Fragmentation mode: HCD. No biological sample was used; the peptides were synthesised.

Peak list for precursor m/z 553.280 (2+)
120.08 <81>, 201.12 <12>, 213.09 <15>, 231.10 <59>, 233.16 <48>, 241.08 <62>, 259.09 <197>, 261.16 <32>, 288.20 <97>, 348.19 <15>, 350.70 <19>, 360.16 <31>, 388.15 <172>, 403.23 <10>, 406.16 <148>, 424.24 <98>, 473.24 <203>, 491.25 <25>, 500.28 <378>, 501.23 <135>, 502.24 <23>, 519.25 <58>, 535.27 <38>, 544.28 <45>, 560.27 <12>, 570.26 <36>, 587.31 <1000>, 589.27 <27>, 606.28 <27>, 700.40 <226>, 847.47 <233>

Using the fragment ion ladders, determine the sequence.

Precursor m/z 553.280, charge 2+, neutral mass 1104.545 Da.

y ladder from the C-terminus, baseline water + proton = 19.018:
y2 288.20: +269.18 = perhaps L/I + R (order unknown)
y3 403.23: +115.03 = D
y4 500.28: +97.05 = P
y5 587.31: +87.03 = S
y6 700.40: +113.09 = L/I
y7 847.47: +147.07 = F
MH+ exceeds the last y ion by 258.08, corresponding to possibly E + E

In the b series, reading runs from the N-terminus and begins at a proton (1.007):
b2 259.09: +258.08 = possibly E + E
b3 406.16: +147.07 = F
b4 519.25: +113.09 = L/I
b5 606.28: +87.03 = S

The steps fix <258.08>FLSPD<269.18>, where a mass stands for residues that they leave open. L stands for leucine or isoleucine, which have the same mass.

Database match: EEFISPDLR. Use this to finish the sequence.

EE weighs 258.085, for the gap of 258.08.
LR weighs 269.185, for the gap of 269.18.
Its calculated mass is 1104.545 Da, and the precursor gives 1104.545.

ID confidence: firm
Fragment matches:
- 587.31: y5
- 500.28: y4
- 847.47: y7
- 700.40: y6
- 259.09: b2
- 388.15: b3-H2O
- 406.16: b3
- 424.24: y7²⁺
- 288.20: y2
- 120.08: F immonium
- 241.08: b2-H2O
- 231.10: a2
- 519.25: b4
- 233.16: internal FI-CO
- 544.28: parent-H2O²⁺
- 261.16: internal FI
- 606.28: b5
- 491.25: a4
- 350.70: y6²⁺
- 213.09: internal PD
- 348.19: internal FIS
- 201.12: internal IS
- 403.23: y3